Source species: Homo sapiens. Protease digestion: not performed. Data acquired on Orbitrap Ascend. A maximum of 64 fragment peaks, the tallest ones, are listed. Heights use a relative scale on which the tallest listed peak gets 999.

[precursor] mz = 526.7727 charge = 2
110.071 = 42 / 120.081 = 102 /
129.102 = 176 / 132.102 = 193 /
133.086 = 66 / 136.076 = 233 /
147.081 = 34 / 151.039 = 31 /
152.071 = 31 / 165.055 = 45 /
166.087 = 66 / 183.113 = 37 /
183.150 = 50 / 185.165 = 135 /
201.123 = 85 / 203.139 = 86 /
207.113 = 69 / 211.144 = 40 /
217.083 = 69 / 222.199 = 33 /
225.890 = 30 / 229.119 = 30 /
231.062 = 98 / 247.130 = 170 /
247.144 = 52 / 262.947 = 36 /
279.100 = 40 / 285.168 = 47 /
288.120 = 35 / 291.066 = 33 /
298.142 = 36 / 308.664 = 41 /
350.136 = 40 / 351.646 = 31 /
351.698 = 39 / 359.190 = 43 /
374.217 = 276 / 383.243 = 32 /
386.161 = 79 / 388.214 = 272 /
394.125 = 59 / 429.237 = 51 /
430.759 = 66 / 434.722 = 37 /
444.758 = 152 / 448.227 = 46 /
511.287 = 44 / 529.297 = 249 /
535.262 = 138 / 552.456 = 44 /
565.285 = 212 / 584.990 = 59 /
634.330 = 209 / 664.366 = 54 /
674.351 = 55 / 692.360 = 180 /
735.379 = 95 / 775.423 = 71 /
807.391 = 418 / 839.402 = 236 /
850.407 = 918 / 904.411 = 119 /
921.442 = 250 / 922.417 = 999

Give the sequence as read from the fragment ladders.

With m/z 526.7727 and charge 2+, the precursor has a neutral mass of 1051.531 Da.

b ladder, starting at 1.007 for a proton, read from the N-terminus:
b2 285.168: +284.161 = possibly Q + R
b3 448.227: +163.059 = Y
b4 535.262: +87.035 = S
b5 634.330: +99.068 = V
b6 735.379: +101.049 = T
b7 850.407: +115.028 = D
b8 921.442: +71.035 = A
Last b ion to MH+ minus water: 113.09 = L/I

That gives [gap 284.161]YSVTDAL; these steps do not settle the rest. Any L could be I.

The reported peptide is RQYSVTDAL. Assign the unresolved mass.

284.161 Da is RQ, whose residues add up to 284.160.
Whole peptide: calculated 1051.530 Da, measured 1051.531.

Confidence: firm, 99%
Marked peaks: {"y1": 132.102, "imm(Y)": 136.076, "y2": 203.139, "b2": 285.168, "int. TDA": 288.120, "b5-H2O 2+": 308.664, "b6-H2O 2+": 359.190, "b3": 448.227, "b4": 535.262, "b5": 634.330, "b6": 735.379, "b7": 850.407, "b8-NH3": 904.411, "b8": 921.442}
Likely also present: KLDTAYDDL (2+, m/z 527.26): y2 247.130, b5 529.297, b6 692.360, b7 807.391, b8 922.417